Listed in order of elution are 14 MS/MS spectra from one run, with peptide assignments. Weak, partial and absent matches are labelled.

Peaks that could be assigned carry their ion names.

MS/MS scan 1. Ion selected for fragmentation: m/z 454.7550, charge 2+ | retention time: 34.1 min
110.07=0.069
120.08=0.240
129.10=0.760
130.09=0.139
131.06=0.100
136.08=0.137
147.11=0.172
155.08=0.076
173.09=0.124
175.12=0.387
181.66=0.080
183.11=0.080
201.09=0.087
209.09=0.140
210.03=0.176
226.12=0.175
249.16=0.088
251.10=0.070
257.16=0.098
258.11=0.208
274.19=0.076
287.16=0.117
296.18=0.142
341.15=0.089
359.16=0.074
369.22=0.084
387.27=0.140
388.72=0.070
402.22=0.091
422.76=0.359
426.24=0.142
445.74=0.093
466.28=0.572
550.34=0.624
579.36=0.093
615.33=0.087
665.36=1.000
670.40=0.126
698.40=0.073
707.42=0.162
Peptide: unidentified
Several fragments fit a peptide of similar m/z: AEGALPPPR/2 at m/z 454.25, with y1 at 175.12, b2 at 201.09, b3 at 258.11, y3 at 369.22, y4 at 466.28, y5 at 579.36, y7 at 707.42

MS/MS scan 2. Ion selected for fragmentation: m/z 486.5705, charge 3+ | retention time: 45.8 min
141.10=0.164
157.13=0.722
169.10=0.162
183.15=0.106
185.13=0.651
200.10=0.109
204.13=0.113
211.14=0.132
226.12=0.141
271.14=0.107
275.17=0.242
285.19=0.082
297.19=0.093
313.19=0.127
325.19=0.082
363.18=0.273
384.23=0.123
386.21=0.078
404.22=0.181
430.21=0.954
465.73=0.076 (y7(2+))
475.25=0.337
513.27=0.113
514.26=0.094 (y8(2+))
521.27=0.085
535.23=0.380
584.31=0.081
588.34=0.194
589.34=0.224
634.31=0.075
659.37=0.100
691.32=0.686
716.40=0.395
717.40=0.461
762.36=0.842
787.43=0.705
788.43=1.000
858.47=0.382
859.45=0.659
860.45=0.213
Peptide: GELMPHYQQAQR
How sure: tentative, 60%
Looks chimeric with: IAAGALAEAGK/2 at m/z 486.28, with b2 at 185.13, y2 at 204.13, y3 at 275.17, b4 at 313.19, b5 at 384.23, y4 at 404.22, y5 at 475.25, y6 at 588.34, y7 at 659.37, y8 at 716.40, y9 at 787.43, y10 at 858.47

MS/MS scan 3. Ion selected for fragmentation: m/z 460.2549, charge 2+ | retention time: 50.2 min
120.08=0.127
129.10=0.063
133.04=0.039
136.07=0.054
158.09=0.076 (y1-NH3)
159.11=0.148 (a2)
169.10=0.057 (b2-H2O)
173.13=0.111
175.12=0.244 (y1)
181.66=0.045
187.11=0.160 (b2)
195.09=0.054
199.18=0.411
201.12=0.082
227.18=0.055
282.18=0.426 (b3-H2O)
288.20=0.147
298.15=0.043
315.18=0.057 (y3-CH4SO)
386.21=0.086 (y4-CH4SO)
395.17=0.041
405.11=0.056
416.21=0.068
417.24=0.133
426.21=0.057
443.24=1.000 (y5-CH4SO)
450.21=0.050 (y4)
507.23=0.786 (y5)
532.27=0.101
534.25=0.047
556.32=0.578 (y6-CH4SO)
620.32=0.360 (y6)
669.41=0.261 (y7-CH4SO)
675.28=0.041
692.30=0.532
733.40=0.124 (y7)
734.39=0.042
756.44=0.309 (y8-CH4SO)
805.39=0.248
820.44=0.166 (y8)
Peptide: VSLIGAGM[Oxidation]R
How sure: confident, 99%
Modified residues: oxidation on M8
Molecular formula: C38H70N12O12S
Precursor error: -0.5 ppm
Intensity explained: 65%
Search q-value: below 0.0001
From protein: Aspartokinase (ask, P9WPX3)
Looks chimeric with: ILC[Carbamidomethyl]DEIR/2 at m/z 459.74, with b2 at 227.18, y2 at 288.20, y3 at 417.24, y4 at 532.27, y5 at 692.30, y6 at 805.39

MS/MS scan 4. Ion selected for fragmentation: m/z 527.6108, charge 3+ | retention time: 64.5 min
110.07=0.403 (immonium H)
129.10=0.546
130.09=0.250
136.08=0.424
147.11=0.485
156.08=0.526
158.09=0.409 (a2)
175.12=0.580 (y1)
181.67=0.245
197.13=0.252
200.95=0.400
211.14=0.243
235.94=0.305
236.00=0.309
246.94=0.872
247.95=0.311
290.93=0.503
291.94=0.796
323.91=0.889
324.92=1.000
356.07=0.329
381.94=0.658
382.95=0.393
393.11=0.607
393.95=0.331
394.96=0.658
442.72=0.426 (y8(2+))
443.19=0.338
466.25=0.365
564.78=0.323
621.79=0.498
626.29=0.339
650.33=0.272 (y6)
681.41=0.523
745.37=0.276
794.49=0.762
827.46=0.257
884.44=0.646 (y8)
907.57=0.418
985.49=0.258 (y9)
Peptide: NAPTVLTPHAGEFAR
How sure: fairly confident, 90%
Modified residues: none
Molecular formula: C70H109N21O21
Precursor error: -0.1 ppm
Intensity explained: 16%
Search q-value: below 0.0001
From protein: Bifunctional NAD(P)H-hydrate repair enzyme Nnr (nnr, P9WF11)

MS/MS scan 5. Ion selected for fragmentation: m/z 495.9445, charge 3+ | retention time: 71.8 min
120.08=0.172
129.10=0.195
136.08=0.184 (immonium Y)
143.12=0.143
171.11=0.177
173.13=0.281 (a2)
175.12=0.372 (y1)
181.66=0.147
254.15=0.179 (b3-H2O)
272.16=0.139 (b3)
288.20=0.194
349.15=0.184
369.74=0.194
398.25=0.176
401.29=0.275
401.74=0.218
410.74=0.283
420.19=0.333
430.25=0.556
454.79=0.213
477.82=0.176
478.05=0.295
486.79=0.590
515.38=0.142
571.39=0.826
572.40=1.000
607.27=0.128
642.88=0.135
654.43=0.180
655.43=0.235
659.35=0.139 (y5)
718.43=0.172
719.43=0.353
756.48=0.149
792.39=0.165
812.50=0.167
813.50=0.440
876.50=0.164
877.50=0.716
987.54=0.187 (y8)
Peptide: VTAVQSLQLHYAR
How sure: fairly confident, 90%
Modified residues: none
Molecular formula: C66H108N20O19
Precursor error: +1.1 ppm
Intensity explained: 13%
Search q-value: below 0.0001
From protein: Cyclopropane mycolic acid synthase 3 (pcaA, P9WPB3)
Looks chimeric with: LGTM[Oxidation]GLILR/2 at m/z 495.29, with b2 at 171.11, y2 at 288.20, y3 at 401.29, y5 at 571.39, y6 at 718.43, y8 at 876.50

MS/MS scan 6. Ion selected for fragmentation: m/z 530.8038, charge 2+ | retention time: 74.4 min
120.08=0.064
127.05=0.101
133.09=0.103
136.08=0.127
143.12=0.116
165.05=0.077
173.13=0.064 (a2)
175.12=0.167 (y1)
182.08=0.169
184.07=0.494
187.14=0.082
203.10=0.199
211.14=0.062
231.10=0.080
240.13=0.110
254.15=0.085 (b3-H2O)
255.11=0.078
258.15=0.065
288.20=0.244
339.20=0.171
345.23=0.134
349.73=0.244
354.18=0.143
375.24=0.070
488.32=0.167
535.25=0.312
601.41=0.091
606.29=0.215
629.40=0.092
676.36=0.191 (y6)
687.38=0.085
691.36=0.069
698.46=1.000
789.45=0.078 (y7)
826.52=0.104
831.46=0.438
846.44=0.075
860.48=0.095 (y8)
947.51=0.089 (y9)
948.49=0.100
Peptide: LSAIAELTSR
How sure: fairly confident, 90%
Modified residues: none
Molecular formula: C45H81N13O16
Precursor error: +0.6 ppm
Intensity explained: 12%
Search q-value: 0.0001
From protein: Uncharacterized protein Rv3776 (Rv3776, P72042)

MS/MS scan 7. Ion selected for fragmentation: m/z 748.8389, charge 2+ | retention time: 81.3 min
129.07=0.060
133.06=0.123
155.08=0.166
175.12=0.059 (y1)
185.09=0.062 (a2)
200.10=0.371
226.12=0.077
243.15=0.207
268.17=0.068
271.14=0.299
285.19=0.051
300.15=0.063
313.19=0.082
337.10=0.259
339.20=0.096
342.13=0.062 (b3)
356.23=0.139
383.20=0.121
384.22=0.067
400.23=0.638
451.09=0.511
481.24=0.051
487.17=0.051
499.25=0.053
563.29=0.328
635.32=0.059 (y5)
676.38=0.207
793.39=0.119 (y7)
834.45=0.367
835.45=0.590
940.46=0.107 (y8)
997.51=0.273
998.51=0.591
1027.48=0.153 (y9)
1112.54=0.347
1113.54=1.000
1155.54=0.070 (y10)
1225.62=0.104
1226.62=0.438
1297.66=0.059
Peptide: DPEQSFSATDLMR
How sure: fairly confident, 90%
Modified residues: none
Molecular formula: C62H97N17O24S
Precursor error: +1.3 ppm
Intensity explained: 8%
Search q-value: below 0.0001
From protein: Hydroxyacyl-CoA dehydrogenase ChsB1 (chsB1, O53547)
Looks chimeric with: AGAALDYSALYPAGR/2 at m/z 748.38, with b2 at 129.07, b3 at 200.10, b4 at 271.14, y4 at 400.23, b6 at 499.25, y5 at 563.29, y6 at 676.38, y8 at 834.45, y9 at 997.51, y10 at 1112.54, y11 at 1225.62

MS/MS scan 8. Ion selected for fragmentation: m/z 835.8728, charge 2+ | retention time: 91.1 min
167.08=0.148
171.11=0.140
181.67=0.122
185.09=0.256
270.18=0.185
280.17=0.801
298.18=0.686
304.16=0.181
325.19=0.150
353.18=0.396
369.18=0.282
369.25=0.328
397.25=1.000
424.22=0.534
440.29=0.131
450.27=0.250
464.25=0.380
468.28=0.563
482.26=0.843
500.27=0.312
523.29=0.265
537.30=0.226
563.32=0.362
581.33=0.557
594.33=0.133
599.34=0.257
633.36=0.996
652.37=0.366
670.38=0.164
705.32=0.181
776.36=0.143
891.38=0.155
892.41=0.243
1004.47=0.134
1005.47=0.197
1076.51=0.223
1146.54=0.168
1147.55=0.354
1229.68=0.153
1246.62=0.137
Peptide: DTLIM[Oxidation]SYEWPEDR
How sure: tentative, 60%

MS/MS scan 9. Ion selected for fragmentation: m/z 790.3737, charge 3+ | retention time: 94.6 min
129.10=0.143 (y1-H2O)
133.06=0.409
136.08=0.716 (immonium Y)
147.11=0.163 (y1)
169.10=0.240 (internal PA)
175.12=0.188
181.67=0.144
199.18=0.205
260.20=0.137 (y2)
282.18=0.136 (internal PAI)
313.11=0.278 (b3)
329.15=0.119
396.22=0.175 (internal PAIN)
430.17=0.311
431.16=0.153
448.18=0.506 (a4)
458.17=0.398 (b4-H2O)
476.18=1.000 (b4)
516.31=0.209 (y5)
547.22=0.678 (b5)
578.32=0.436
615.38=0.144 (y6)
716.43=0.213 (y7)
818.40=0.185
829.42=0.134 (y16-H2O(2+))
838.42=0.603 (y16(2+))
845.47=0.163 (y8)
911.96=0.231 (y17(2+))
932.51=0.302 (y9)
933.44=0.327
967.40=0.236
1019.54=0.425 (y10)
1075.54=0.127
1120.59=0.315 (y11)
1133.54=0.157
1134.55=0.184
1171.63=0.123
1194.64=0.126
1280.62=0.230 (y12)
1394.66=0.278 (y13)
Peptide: [Gln->pyro-Glu]-QNSYAFPAINC[Carbamidomethyl]TSSETVNAAIK
How sure: confident, 99%
Modified residues: cyclisation to pyroglutamate on the N-terminus and carbamidomethylation on C11
Molecular formula: C102H157N27O36S
Precursor error: -0.5 ppm
Intensity explained: 70%
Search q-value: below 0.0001
From protein: Fructose-bisphosphate aldolase (fba, P9WQA3)

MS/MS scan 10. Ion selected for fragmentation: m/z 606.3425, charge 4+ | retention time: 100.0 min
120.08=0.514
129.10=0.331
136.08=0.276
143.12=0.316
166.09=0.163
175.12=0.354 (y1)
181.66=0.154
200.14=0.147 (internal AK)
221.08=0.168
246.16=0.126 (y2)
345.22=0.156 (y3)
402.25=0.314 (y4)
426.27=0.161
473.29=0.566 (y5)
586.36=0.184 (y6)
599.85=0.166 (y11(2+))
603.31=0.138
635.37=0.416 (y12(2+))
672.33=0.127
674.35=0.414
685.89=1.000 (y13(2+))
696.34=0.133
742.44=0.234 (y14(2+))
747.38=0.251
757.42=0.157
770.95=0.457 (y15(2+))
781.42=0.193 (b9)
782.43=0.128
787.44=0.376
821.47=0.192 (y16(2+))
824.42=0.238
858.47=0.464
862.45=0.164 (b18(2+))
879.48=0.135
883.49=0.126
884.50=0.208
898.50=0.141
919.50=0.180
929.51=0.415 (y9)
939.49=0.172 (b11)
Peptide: AAAKPVGADTGLTAIRDDLIAGVAR
How sure: confident, 99%
Modified residues: none
Molecular formula: C104H180N32O34
Precursor error: +2.9 ppm
Intensity explained: 50%
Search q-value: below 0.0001
From protein: Probable phosphomannomutase PmmA (PMM) (Phosphomannose mutase) (pmmA, O86374)

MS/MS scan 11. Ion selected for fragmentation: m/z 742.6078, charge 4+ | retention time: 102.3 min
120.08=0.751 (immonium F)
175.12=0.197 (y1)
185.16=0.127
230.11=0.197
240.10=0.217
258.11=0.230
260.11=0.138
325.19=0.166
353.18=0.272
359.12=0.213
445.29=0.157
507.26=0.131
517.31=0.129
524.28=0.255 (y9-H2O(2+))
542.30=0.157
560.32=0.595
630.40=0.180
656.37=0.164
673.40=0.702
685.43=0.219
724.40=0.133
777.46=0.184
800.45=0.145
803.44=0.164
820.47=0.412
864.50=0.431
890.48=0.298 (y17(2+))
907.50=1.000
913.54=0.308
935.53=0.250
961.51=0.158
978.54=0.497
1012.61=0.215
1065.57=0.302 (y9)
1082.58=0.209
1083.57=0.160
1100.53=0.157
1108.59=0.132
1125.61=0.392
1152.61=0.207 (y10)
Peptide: EC[Carbamidomethyl]AHAHPEAQGPATGTTVSPADFYALLR
How sure: tentative, 60%
Looks chimeric with: IVMQVLDPINLTK/2 at m/z 742.43, with y6 at 685.43, y7 at 800.45, y8 at 913.54, y9 at 1012.61

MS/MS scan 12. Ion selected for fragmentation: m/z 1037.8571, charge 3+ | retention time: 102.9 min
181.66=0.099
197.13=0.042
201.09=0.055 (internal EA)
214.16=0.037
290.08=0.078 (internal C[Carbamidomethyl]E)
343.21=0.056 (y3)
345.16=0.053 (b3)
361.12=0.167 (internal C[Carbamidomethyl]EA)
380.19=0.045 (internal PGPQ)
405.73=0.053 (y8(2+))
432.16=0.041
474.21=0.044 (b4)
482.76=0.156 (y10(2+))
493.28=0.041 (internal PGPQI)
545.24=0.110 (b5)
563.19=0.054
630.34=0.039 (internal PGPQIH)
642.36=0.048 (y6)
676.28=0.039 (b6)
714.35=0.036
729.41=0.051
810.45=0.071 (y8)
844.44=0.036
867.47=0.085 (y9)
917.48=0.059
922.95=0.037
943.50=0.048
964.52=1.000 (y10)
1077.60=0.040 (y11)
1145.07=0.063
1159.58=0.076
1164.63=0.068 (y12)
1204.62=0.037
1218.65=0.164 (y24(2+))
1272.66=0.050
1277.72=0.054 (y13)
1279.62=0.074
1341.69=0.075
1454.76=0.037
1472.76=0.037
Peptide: AIC[Carbamidomethyl]EAMPGPQIHVDVTDLSIPGPAGEIPAR
How sure: fairly confident, 90%
Modified residues: carbamidomethylation on C3
Molecular formula: C135H219N37O43S2
Precursor error: -1.1 ppm
Intensity explained: 71%
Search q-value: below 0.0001
From protein: Carboxylic ester hydrolase LipN (lipN, P95125)

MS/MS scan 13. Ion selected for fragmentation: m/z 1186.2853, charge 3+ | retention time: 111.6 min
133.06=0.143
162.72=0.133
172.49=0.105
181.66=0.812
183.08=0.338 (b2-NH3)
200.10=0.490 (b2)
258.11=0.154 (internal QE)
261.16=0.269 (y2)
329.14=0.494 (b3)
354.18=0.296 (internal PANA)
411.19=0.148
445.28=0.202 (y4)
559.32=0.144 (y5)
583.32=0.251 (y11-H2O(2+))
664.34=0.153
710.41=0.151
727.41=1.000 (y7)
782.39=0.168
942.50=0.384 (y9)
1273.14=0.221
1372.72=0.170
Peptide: AQELGLTWLAEIGAHGVVAGPDSTLQSQPANAINK
How sure: tentative, 60%

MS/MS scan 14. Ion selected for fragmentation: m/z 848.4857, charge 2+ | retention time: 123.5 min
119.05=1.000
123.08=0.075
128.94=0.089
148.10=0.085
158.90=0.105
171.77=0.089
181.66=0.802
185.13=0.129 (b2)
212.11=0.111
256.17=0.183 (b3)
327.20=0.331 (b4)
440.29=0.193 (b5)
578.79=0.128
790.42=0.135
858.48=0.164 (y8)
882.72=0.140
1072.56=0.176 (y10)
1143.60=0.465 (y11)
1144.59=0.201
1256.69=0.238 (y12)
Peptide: ALAAILADVLEVGEVGR
How sure: fairly confident, 90%
Modified residues: none
Molecular formula: C75H130N20O24
Precursor error: +0.1 ppm
Intensity explained: 39%
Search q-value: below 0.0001
From protein: Peptide synthetase MbtE (Peptide synthase) (mbtE, I6Y0L1)

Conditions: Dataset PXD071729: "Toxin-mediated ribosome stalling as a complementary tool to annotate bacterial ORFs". Material from Mycobacterium tuberculosis H37Rv was analysed. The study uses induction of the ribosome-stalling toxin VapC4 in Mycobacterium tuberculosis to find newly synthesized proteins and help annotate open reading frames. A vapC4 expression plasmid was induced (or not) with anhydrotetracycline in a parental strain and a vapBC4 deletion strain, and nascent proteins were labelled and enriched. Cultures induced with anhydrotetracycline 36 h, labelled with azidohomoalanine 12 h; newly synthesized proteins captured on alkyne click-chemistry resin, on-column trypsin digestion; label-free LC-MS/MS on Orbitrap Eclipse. Enzymatic digestion was performed using trypsin. Acquired on Orbitrap Eclipse.